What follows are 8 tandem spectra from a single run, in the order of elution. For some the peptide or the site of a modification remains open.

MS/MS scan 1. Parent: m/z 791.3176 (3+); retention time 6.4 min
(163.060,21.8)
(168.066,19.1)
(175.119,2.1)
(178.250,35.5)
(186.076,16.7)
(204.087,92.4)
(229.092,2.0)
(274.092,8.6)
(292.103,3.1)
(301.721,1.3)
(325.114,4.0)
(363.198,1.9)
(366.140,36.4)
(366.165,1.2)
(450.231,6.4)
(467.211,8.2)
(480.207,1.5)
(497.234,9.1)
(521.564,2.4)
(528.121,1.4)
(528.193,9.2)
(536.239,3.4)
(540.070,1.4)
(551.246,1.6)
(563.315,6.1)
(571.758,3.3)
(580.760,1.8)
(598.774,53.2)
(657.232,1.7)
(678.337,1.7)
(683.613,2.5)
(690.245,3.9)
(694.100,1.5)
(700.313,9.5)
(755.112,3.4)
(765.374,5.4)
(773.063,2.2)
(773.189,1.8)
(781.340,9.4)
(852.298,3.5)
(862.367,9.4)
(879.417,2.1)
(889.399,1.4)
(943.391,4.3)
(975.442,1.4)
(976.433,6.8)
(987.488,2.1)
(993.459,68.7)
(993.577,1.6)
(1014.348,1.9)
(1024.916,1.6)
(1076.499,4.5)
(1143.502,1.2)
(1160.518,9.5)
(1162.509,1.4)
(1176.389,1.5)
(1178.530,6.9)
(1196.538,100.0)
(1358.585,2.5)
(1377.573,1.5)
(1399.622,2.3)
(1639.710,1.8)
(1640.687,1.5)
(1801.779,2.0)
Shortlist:
- NNSDISSTR carrying about 1378 Da of N-glycan of unsettled composition	90%
Annotated peaks: y1 = 175.119, y3 = 363.198, y4 = 450.231, y5 = 563.315, y6 = 678.337, y7 = 765.374, y8 = 879.417, b2 = 229.092, oxonium HexNAc-2H2O = 168.066, oxonium HexNAc-H2O = 186.076, oxonium HexNAc = 204.087, oxonium HexHexNAc = 366.140, Y2^3 = 467.211, Y0^2 = 497.234, oxonium Hex2HexNAc = 528.193, Y1^2 = 598.774, Y2^2 = 700.313, Y3^2 = 781.340, Y4^2 = 862.367, Y5^2 = 943.391, Y0 = 993.459, Y1 = 1196.538, Y2 = 1399.622

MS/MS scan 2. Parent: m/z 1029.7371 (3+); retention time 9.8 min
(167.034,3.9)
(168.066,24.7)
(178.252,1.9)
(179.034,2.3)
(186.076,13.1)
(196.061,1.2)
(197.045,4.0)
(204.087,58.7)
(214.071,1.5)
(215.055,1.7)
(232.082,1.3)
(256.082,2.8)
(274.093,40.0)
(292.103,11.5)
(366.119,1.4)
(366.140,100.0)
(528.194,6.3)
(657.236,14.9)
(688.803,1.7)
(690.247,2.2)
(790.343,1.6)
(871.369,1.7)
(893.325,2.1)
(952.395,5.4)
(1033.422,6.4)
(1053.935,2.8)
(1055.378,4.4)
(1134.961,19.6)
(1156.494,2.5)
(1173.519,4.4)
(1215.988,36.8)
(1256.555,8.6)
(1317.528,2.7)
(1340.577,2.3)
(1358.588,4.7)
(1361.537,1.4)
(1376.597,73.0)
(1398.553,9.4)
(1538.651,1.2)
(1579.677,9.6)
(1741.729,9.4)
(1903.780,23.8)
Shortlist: no peptide assigned

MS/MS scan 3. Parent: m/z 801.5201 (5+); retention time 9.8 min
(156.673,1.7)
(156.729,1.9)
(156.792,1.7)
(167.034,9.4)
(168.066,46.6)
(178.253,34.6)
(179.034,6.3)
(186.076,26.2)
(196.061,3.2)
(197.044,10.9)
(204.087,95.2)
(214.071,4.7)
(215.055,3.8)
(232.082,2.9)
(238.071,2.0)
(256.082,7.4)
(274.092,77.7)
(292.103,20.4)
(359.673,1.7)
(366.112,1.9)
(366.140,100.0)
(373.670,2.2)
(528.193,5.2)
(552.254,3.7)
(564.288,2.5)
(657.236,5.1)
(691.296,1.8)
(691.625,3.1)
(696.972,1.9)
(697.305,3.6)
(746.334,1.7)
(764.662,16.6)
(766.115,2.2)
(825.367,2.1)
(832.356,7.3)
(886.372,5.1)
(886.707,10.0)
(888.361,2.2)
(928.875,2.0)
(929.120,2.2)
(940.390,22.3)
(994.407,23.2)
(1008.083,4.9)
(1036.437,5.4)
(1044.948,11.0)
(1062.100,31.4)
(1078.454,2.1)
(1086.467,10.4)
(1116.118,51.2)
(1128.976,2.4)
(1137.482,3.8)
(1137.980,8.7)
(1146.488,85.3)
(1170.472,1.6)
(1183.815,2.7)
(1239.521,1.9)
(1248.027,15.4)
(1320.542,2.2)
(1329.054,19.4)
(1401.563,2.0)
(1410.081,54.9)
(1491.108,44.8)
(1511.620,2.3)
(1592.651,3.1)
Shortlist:
- RHEEGHMLN[+1913.6770]C[+57.0215]TC[+57.0215]FGQGR via the M+1 peak	90%
Annotated peaks: y5 = 564.288, y7 = 825.367, b4 = 552.254, b6 = 746.334, b6^2 = 373.670, oxonium HexNAc-2H2O = 168.066, oxonium HexNAc-H2O = 186.076, oxonium HexNAc = 204.087, oxonium NeuAc-H2O = 274.092, oxonium NeuAc = 292.103, oxonium HexHexNAc = 366.140, oxonium Hex2HexNAc = 528.193, oxonium HexHexNAcNeuAc = 657.236, Y0^3 = 696.972, Y1^3 = 764.662, Y2^3 = 832.356, Y3^3 = 886.372, Y4^3 = 940.390, Y5^3 = 994.407, Y0^2 = 1044.948, Y1^2 = 1146.488, Y2^2 = 1248.027, Y3^2 = 1329.054, Y4^2 = 1410.081, Y5^2 = 1491.108, Y0^3+i = 697.305, Y3^3+i = 886.707

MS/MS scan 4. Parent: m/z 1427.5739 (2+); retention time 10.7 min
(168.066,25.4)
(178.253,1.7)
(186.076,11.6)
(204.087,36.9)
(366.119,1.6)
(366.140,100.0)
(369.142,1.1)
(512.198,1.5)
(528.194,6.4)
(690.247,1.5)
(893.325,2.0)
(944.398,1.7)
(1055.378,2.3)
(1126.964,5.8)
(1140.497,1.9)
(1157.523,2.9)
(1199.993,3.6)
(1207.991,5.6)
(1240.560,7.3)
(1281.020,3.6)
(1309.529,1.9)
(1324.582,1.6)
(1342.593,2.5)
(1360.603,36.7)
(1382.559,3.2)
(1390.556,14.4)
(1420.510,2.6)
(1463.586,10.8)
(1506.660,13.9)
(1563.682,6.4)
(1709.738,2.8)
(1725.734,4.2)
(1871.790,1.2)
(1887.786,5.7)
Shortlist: unassigned

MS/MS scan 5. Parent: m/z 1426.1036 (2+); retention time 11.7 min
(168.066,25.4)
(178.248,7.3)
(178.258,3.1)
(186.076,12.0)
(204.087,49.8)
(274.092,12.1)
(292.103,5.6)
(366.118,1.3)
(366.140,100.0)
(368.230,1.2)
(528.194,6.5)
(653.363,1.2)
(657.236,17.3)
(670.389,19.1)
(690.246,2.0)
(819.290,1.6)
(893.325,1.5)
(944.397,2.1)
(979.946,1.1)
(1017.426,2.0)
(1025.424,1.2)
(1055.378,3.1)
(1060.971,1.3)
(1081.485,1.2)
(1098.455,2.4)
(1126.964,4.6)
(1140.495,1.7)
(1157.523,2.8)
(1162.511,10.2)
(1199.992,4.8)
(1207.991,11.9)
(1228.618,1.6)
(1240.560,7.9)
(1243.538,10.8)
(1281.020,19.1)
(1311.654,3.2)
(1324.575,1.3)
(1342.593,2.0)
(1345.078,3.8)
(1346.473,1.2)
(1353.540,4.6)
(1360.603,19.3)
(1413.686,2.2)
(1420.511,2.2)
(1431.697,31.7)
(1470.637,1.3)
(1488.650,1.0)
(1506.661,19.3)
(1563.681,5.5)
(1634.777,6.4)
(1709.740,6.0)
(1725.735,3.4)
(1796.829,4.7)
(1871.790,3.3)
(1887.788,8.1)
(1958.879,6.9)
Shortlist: no peptide assigned

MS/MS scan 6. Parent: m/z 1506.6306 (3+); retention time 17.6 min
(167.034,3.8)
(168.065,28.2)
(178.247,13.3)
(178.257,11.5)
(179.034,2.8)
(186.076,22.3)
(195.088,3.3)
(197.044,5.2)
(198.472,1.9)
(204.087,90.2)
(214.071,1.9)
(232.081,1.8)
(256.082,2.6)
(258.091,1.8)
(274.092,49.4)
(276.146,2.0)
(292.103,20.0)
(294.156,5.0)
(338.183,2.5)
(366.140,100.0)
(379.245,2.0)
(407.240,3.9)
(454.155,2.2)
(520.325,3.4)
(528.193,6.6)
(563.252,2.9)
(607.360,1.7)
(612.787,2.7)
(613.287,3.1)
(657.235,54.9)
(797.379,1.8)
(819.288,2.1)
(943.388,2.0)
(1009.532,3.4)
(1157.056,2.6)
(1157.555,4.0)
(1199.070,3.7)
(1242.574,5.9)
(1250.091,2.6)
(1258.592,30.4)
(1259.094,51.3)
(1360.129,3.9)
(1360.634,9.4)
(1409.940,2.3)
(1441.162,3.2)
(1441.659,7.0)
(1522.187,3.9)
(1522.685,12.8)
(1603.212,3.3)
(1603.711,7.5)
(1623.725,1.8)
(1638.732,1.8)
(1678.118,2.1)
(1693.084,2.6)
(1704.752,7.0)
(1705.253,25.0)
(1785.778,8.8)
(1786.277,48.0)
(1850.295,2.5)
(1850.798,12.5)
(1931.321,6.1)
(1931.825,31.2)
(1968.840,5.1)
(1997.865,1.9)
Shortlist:
- HGVIISSTVDTYEN[+2204.7724]GSSVEYR	90%
Annotated peaks: y2 = 338.183, y7 = 797.379, b2 = 195.088, b3 = 294.156, b4 = 407.240, b5 = 520.325, b6 = 607.360, b10 = 1009.532, b3-H2O = 276.146, a4 = 379.245, oxonium HexNAc-2H2O = 168.065, oxonium HexNAc-H2O = 186.076, oxonium HexNAc = 204.087, oxonium NeuAc-H2O = 274.092, oxonium NeuAc = 292.103, oxonium HexHexNAc = 366.140, oxonium Hex2HexNAc = 528.193, oxonium HexHexNAcNeuAc = 657.235, Y0^2 = 1157.056, Y1^2 = 1258.592, Y2^2 = 1360.129, Y3^2 = 1441.162, Y4^2 = 1522.187, Y5^2 = 1603.212, Y0^2+i = 1157.555, Y1^2+i = 1259.094, Y2^2+i = 1360.634, Y3^2+i = 1441.659, Y4^2+i = 1522.685, Y5^2+i = 1603.711

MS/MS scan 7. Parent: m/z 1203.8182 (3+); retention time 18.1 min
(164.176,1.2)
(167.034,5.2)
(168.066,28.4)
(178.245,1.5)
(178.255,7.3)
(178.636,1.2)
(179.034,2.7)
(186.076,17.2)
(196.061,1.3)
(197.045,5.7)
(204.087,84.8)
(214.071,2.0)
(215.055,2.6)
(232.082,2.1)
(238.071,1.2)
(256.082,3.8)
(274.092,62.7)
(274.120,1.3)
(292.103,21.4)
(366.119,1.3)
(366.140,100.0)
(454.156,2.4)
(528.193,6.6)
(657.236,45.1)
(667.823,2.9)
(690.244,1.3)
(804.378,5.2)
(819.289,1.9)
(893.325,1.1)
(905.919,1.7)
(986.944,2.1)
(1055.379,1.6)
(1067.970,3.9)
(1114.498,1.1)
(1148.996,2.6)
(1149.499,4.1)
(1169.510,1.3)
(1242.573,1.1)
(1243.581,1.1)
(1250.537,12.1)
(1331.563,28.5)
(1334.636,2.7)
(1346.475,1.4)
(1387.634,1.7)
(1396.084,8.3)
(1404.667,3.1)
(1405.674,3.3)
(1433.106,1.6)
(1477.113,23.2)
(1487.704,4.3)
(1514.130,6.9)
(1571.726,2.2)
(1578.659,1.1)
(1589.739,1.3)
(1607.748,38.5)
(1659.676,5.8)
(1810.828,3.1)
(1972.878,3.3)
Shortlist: not identified

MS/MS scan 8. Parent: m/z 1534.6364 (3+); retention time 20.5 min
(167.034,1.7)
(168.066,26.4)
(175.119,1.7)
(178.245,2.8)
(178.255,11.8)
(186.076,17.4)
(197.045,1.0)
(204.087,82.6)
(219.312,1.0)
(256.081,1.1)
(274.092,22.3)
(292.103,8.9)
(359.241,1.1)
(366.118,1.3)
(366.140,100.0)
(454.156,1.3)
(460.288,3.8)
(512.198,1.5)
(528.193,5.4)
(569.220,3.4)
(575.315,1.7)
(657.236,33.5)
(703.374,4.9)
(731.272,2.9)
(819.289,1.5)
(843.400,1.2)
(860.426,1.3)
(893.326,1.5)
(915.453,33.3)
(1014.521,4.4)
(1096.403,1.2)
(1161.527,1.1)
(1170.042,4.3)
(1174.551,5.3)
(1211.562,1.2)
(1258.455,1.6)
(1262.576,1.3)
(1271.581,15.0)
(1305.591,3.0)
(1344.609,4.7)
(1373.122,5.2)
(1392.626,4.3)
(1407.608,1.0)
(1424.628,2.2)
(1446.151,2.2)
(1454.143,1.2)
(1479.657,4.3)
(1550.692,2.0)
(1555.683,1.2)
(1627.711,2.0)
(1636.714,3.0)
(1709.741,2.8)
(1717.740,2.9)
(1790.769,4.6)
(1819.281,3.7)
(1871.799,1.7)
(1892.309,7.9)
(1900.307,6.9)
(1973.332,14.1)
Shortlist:
- GLTFQQN[+2262.8143]ASSMC[+57.0215]VPDQDTAIR	90%
Annotated peaks: y1 = 175.119, y3 = 359.241, y4 = 460.288, y5 = 575.315, y6 = 703.374, y8 = 915.453, y9 = 1014.521, y10 = 1174.551, y11 = 1305.591, y12 = 1392.626, y13 = 1479.657, y14 = 1550.692, b8 = 860.426, b13 = 1424.628, b15 = 1636.714, b8-NH3 = 843.400, b13-NH3 = 1407.608, oxonium HexNAc-2H2O = 168.066, oxonium HexNAc-H2O = 186.076, oxonium HexNAc = 204.087, oxonium NeuAc-H2O = 274.092, oxonium NeuAc = 292.103, oxonium HexHexNAc = 366.140, oxonium HexHexNAcFuc = 512.198, oxonium Hex2HexNAc = 528.193, oxonium HexHexNAcNeuAc = 657.236, Y0^2 = 1170.042, Y1^2 = 1271.581, Y1+Fuc^2 = 1344.609, Y2^2 = 1373.122, Y2+Fuc^2 = 1446.151, Y3^2 = 1454.143

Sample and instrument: The biological source of the sample is Homo sapiens. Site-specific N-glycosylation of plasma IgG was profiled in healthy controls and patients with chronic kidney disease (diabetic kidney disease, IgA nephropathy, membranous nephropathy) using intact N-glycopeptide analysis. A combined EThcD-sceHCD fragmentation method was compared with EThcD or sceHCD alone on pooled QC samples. The sample: material: blood plasma IgG; clinical group: healthy control. Protein cleavage by trypsin. The fragmentation method was HCD, and the measurements were made on Orbitrap Fusion Lumos.